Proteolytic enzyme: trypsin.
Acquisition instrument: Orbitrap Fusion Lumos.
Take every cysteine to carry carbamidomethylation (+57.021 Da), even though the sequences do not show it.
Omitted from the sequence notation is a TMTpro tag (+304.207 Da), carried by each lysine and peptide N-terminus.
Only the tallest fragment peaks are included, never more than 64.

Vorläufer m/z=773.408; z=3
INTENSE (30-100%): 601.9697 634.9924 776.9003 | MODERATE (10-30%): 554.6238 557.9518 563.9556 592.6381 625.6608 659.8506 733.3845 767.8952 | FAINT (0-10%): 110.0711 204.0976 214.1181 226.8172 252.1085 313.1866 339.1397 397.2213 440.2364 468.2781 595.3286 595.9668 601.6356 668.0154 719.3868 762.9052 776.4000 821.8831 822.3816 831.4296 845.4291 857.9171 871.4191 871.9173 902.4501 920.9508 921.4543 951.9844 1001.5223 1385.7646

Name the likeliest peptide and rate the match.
{"YCEKEFSHNVVLAN": "very strong"}

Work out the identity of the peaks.
b7²⁺ (776.90), b6²⁺ (733.38), b5²⁺ (659.85), b7-H2O²⁺ (767.90), imm. H (110.07), b4²⁺ (595.33), b8²⁺ (845.43), b9²⁺ (902.45), b10²⁺ (951.98), b1 (468.28), y2 (204.10), int. SHN (339.14), b11²⁺ (1001.52), int. NVV (313.19)

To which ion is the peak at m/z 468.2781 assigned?
The annotation at m/z 468.2781 is b1, which stands for the first residue (Y), charge 1+.

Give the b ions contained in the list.
b1, b4, b5, b6, b7, b8, b9, b10 and b11.

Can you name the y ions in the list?
y2.

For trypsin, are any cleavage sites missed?
After K4; 1 in total.